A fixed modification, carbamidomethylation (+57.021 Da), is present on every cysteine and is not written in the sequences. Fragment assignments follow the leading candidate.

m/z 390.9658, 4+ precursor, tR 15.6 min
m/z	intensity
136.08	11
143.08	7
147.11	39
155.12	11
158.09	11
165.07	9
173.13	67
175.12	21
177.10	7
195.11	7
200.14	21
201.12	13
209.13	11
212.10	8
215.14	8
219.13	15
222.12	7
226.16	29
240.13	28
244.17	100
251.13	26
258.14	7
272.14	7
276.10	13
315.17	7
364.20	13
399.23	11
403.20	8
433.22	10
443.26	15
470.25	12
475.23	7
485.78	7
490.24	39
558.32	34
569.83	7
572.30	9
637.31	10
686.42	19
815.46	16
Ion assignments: y1 +K = 147.11, y2 +P = 244.17, y6 = 558.32, y7 +K = 686.42, y8 +E = 815.46, b2 +AK = 200.14, b4 +M(ox)Q = 475.23, y2-H2O = 226.16, y8-H2O^2 = 399.23, internal-GSL-H2O = 240.13, internal-GSL = 258.14, internal-EKG = 315.17
Sequence: AKM(ox)QASIEKGGSLPK (0.99)
Modified residues: oxidation on M3 | Error: -0.0 ppm | Share of listed intensity explained: 45% | Cleavages seen: 7 of 14 | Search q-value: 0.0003 | Precursor neutral mass: 1559.834 Da

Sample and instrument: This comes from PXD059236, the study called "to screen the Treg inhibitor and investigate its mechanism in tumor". Organism: Homo sapiens. The sample: strain: HEK293T expressing RUNX1-Clu-Myc; genotype: overexpression of RUNX1-Clu-Myc; treatment: MG132 then Lanatoside C; dose: MG132 5 µM; time: MG132 1 h, then Lanatoside C 6 h. Digestion enzyme: trypsin. Peptides were fragmented with HCD and the spectra were recorded on Orbitrap Fusion Lumos.